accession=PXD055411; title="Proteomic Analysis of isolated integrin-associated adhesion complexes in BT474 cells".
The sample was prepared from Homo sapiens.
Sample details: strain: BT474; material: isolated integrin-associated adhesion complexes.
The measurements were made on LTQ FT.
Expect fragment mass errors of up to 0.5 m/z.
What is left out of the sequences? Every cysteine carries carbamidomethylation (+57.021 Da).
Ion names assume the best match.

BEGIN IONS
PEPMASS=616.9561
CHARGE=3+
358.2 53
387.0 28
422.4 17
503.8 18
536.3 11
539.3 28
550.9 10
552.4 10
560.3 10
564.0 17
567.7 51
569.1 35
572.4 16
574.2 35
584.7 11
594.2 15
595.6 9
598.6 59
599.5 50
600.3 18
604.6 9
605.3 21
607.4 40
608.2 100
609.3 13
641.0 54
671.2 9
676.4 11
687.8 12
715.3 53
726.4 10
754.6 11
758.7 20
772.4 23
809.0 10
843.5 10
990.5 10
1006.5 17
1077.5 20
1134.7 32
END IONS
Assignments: -
First choice: unassigned
Precursor neutral mass: 1847.846 Da